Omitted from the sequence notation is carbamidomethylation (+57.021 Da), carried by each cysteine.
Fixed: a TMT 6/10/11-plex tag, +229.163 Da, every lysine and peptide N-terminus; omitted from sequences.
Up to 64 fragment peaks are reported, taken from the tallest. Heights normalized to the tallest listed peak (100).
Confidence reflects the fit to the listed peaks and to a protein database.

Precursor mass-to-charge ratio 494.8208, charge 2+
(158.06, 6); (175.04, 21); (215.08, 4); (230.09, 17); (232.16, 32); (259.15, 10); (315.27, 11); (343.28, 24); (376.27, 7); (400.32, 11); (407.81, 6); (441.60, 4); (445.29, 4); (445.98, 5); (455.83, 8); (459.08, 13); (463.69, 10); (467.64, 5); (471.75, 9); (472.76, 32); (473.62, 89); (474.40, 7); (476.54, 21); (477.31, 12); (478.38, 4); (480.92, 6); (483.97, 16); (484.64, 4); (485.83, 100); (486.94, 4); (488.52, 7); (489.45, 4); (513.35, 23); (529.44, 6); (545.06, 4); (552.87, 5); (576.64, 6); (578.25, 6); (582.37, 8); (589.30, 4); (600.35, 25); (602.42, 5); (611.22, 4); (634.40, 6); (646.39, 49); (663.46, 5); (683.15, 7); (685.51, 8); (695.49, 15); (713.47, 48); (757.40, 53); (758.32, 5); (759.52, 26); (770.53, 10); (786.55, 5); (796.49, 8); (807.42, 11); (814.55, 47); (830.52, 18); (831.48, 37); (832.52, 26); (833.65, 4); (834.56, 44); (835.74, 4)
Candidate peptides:
  LGISLTR | 50%
  IGISLTR | 50%
I/L variants: identical fragment masses.
Peak identities (first sequence): 175.04 -> y(1), 589.30 -> y(5), 646.39 -> y(6), 343.28 -> b(1), 400.32 -> b(2), 513.35 -> b(3), 600.35 -> b(4), 713.47 -> b(5), 814.55 -> b(6), 158.06 -> y(1)-NH3, 259.15 -> y(2)-NH3, 582.37 -> b(4)-H2O, 695.49 -> b(5)-H2O, 796.49 -> b(6)-H2O, 315.27 -> a(1), 685.51 -> a(5), 786.55 -> a(6), 485.83 -> precursor-H2O++

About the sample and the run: The sample was taken from Homo sapiens. Experimental condition: fraction: 18. Digest: trypsin. Fragment spectra were generated by CID and measured on Orbitrap Fusion Lumos. Low-resolution MS/MS; allow 0.5 m/z on fragment masses.